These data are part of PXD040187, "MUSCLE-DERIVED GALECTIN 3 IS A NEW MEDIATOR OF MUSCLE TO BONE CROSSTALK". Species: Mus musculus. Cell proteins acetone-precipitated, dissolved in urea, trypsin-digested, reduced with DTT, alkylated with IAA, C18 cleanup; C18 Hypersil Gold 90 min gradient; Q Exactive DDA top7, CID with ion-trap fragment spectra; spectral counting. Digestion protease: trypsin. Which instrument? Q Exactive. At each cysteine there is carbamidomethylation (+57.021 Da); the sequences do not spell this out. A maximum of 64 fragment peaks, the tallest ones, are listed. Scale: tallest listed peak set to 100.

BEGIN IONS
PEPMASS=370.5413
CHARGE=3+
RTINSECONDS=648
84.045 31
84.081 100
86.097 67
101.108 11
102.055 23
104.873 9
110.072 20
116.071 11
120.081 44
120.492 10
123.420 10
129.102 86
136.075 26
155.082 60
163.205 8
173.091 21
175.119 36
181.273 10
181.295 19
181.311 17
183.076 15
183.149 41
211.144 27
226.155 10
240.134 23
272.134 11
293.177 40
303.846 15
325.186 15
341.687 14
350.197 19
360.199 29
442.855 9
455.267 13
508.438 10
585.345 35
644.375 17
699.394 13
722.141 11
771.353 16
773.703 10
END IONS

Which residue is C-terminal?
The residue is arginine (R).

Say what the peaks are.
84.05 → imm(E-H2O)
84.08 → imm(K-NH3)
86.10 → imm(L/I)
101.11 → imm(K)
102.06 → a1
173.09 → a2
175.12 → y1
183.08 → b2-H2O
272.13 → y2-NH3
293.18 → y5++
303.85 → y8+++
325.19 → int(PLN)
341.69 → y6-NH3++
350.20 → y6++
360.20 → y3
455.27 → y8++
585.35 → y5
699.39 → y6

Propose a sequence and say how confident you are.
EAPLNPKANR
Confidence: 0.99